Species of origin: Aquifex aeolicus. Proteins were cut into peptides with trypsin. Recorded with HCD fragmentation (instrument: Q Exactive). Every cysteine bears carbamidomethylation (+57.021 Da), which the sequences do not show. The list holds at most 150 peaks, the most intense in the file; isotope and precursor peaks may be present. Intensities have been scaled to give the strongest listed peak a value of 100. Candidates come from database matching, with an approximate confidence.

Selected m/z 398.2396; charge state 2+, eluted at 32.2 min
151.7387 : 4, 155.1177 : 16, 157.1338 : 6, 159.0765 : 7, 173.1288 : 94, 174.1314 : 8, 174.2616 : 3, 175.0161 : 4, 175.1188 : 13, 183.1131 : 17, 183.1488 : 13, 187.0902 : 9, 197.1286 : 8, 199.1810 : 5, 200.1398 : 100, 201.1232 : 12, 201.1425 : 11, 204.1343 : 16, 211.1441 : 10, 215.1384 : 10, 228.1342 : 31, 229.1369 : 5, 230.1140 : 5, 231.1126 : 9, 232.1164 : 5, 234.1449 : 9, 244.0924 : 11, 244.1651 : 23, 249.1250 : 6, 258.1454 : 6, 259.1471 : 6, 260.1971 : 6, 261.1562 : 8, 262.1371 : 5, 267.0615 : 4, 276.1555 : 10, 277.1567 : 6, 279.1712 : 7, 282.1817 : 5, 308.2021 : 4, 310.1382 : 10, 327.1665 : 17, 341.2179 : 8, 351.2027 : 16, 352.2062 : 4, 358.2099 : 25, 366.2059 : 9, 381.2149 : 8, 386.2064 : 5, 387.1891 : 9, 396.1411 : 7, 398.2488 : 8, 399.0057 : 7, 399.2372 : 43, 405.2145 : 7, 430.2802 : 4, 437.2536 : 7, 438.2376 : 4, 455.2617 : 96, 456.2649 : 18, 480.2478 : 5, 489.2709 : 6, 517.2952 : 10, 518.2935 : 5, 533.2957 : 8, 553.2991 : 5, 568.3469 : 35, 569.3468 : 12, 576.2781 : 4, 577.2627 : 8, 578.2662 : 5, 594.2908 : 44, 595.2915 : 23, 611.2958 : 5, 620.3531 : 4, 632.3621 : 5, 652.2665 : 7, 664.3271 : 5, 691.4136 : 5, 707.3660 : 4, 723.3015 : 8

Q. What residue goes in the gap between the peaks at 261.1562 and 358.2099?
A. Difference 97.0537, in line with proline (P) (residue mass 97.0528).

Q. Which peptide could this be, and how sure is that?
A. {"NILPPNK": 0.98}

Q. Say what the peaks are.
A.
- 261.16: y2
- 358.21: y3
- 455.26: y4
- 568.35: y5
- 228.13: b2
- 341.22: b3
- 437.25: y4-H2O
- 438.24: y4-NH3
- 200.14: a2
- 201.14: a2 13C
- 229.14: b2 13C
- 456.26: y4 13C
- 569.35: y5 13C